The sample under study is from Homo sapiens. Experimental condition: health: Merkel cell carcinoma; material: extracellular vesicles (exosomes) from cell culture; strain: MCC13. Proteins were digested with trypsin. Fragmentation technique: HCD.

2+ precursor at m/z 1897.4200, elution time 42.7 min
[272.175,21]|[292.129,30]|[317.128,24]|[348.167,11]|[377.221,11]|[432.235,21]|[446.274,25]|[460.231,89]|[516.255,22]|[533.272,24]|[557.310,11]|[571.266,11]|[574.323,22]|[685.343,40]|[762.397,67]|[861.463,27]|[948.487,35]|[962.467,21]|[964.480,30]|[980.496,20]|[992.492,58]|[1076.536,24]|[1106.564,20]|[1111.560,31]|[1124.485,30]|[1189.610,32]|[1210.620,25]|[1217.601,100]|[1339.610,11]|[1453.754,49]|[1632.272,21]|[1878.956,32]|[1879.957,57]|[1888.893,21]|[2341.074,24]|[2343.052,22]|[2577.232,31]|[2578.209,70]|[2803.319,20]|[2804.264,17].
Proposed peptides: {"AAVYQPQPHPQPPPYGHC[Carbamidomethyl]VTDSGVVYSVGMQWLK": "90%"}
Modified residues: carbamidomethylation on C18; Calculated mass: 3792.8181 Da; Precursor error: +1.9 ppm; Explained intensity: 59%; Bonds covered: 10 of 33; From protein: Fibronectin (FN1, P02751); Position in protein: 291-324; Organism: Homo sapiens; Precursor neutral mass: 3792.825 Da; Order not fixed by the main ion series: A1-Q5, P6-H9, P10-Q11, P12-D21, S22-V24, G29-Q31, W32-K34
Peak assignments:
292.13 → int YQ
317.13 → int GMQ
446.27 → y3
460.23 → int PQPH
533.27 → b5
557.31 → y4-NH3
685.34 → int PQPHPQ
762.40 → y6
861.46 → y7
948.49 → y8
992.49 → b9
1111.56 → y9
1189.61 → a11
1210.62 → y10
1217.60 → b11
1453.75 → y13
1888.89 → precursor-NH3++
2341.07 → b21
2577.23 → y23